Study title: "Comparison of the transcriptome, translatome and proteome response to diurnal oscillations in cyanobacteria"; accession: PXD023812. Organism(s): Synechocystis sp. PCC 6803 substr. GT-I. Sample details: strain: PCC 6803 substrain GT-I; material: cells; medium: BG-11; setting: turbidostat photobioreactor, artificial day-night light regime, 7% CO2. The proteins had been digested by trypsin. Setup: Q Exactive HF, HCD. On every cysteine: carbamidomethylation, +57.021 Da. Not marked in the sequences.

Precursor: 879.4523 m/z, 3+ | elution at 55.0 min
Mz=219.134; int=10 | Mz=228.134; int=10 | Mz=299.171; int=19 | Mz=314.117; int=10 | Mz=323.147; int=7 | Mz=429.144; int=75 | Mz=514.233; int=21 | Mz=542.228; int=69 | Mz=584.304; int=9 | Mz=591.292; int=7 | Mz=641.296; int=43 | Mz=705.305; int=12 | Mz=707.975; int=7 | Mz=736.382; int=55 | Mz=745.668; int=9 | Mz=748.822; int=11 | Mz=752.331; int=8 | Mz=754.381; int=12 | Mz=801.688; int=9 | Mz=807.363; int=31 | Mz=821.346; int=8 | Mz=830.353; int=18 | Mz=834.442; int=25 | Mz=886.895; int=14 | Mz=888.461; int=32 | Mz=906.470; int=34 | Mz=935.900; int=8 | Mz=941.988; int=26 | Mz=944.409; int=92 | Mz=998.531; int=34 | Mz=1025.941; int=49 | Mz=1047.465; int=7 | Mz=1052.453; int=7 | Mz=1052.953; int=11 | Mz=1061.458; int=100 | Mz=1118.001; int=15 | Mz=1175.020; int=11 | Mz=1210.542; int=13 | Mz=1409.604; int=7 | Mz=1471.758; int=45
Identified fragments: 228.134 int(NI) | 314.117 b3 | 429.144 b4 | 514.233 a5 | 542.228 b5 | 584.304 int(PTEQK) | 591.292 y5 | 641.296 b6 | 736.382 y13++ | 754.381 b7 | 834.442 y15++ | 888.461 y8 | 906.470 y17++ | 941.988 y18++ | 998.531 y19++ | 1471.758 y13
Top candidate: (-17.03)-QAMDLVLAGSPVPTEQKPSIGCNIK
Conf.: 90%
Mods: cyclisation to pyroglutamate on the N-terminus | Formula: C114H190N30O37S2 | Monoisotopic mass: 2635.3350 Da | Matched intensity: 51% | Observed mass: 2635.335 Da | Stretches of unproven order: Q1-M3, G9-S10, P11-V12, P13-K17, P18-I20, G21-K25